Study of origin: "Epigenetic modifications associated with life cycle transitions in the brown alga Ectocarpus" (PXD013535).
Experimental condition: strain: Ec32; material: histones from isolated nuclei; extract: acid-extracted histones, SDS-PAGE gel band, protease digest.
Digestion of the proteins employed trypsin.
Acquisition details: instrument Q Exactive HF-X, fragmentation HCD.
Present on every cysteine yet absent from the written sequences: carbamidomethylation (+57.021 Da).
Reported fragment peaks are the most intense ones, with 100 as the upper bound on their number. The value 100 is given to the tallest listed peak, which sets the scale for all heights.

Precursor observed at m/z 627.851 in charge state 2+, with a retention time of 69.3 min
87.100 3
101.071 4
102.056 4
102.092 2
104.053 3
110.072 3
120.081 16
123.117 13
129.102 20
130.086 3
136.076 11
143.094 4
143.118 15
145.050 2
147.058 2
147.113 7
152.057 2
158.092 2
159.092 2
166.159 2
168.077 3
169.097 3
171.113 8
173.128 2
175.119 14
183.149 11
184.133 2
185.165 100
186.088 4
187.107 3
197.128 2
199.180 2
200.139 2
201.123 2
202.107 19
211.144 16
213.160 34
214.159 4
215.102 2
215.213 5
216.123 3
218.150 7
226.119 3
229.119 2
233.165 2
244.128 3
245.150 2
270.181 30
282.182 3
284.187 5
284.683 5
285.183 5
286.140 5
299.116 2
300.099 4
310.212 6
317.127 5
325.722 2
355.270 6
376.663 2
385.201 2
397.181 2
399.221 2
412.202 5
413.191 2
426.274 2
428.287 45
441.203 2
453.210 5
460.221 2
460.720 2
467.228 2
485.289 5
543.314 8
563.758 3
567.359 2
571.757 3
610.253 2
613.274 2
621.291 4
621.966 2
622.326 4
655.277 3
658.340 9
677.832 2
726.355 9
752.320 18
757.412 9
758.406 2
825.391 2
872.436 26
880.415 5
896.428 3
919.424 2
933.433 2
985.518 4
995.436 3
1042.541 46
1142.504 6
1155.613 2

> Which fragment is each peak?
147.113 = y1; 218.150 = y2; 428.287 = y4; 543.314 = y5; 658.340 = y6; 757.412 = y7; 872.436 = y8; 985.518 = y9; 1042.541 = y10; 213.160 = b2; 270.181 = b3; 129.102 = y1-H2O; 130.086 = y1-NH3; 200.139 = y2-H2O; 201.123 = y2-NH3; 185.165 = a2; 143.118 = int. IG-CO; 171.113 = int. IG; 183.149 = int. PL-CO; 187.107 = int. DV-CO; 211.144 = int. PL; 215.102 = int. DV; 229.119 = int. ID; 282.182 = int. PLA; 286.140 = int. GID; 399.221 = int. IGID

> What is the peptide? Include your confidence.
VIGIDVDDPLAK 99%
Probably mixed in: QGMLPLVFDKPSDYDR [z=3] - 175.119 = y1; 186.088 = b2; 317.127 = b3; 453.210 = y3; 752.320 = y6; 880.415 = y7; 995.436 = y8; 1142.504 = y9